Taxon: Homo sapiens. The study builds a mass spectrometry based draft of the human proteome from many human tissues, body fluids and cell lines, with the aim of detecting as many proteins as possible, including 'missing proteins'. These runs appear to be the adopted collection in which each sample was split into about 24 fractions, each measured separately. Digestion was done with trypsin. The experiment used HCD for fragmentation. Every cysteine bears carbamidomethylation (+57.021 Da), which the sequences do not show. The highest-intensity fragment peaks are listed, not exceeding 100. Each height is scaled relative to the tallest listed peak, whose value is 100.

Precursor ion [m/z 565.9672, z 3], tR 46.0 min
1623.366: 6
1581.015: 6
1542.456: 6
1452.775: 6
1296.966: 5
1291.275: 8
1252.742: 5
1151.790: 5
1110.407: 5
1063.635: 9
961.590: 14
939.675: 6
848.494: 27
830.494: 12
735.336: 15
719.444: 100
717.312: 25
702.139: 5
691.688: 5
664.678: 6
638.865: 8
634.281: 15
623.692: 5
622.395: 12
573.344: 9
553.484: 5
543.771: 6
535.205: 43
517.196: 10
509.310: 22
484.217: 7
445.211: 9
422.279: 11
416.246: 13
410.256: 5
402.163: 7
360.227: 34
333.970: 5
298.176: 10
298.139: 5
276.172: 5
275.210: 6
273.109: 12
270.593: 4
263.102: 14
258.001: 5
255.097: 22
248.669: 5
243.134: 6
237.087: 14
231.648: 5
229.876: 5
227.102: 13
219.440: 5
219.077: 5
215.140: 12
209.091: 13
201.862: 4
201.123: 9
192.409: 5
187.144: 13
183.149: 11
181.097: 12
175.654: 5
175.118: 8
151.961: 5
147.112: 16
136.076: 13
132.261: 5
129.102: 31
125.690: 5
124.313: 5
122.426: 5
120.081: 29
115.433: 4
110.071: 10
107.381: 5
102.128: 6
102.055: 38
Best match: (ac)-ETFDVTLEPLSFKK [0.99]
Modifications: acetylation on the N-terminus
Monoisotopic mass: 1694.8767 Da
Protein: Coagulation factor XIII A chain (F13A1, P00488)
Protein positions: 572-585
Protein's organism: Homo sapiens
Stretches of unproven order: E1-T2
Peak annotations:
imm(E) 102.055
imm(F) 120.081
y1-H2O 129.102
y1 147.112
int. TL-CO 187.144
int. VT 201.123
int. EP-H2O 209.091
int. TL 215.140
int. EP 227.102
int. LE 243.134
b2-H2O 255.097
int. FD 263.102
b2 273.109
y2 275.210
int. FK 276.172
int. PLS 298.176
y6^2+ 360.227
b3-H2O 402.163
y3 422.279
y4 509.310
b4-H2O 517.196
b4 535.205
int. PLSFK 573.344
y5 622.395
b5 634.281
y11^2+ 638.865
b6-H2O 717.312
y6 719.444
b6 735.336
y7-H2O 830.494
y7 848.494
y8 961.590